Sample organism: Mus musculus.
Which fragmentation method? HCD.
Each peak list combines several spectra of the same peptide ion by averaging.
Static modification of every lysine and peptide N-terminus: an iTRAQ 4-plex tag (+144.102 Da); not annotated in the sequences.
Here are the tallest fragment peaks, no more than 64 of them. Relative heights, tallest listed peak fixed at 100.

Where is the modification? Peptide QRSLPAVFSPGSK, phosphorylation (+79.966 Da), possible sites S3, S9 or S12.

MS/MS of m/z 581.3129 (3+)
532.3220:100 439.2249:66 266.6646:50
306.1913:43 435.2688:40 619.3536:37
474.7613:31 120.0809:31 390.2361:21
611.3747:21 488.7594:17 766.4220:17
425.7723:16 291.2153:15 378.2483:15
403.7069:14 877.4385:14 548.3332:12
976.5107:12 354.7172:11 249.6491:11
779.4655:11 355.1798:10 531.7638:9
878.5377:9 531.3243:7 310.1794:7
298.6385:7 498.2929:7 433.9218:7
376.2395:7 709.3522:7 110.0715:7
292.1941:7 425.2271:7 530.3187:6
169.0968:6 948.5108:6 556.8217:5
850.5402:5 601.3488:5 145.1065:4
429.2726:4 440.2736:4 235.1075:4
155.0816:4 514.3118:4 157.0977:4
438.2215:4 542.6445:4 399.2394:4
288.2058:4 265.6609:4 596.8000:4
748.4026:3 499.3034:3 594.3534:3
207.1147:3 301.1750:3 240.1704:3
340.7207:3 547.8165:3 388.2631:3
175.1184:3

The modification is placed on S3, which gives QRS(ph)LPAVFSPGSK. Modification at S3 explains b6++ at 439.2249, b7++ at 488.7594 and y5+ at 619.3536; modification at S9 does not. The ions y4++ at 266.6646, b6++ at 439.2249 and y4+ at 532.3220 fit S3 and not S12.

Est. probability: 99%
Ion assignments: 291.22 = y1+ | 378.25 = y2+ | 435.27 = y3+ | 532.32 = y4+ | 266.66 = y4++ | 619.35 = y5+ | 310.18 = y5++ | 766.42 = y6+ | 429.27 = b2+ | 298.64 = b3++ | 709.35 = b4+ | 355.18 = b4++ | 403.71 = b5++ | 877.44 = b6+ | 439.22 = b6++ | 976.51 = b7+ | 488.76 = b7++ | 514.31 = y4-H2O+ | 601.35 = y5-H2O+ | 301.18 = y5-H2O++ | 498.29 = b3-H3PO4+ | 249.65 = b3-H3PO4++ | 611.37 = b4-H3PO4+ | 306.19 = b4-H3PO4++ | 354.72 = b5-H3PO4++ | 779.47 = b6-H3PO4+ | 390.24 = b6-H3PO4++ | 878.54 = b7-H3PO4+ | 556.82 = b9-H3PO4++ | 596.80 = b9-H2O++ | 948.51 = a7+ | 155.08 = internal PG | 169.10 = internal PA | 207.11 = internal FS-CO | 235.11 = internal FS | 120.08 = immonium F | 145.11 = cleaved tag | 499.30 = b3-H3PO4+ isotope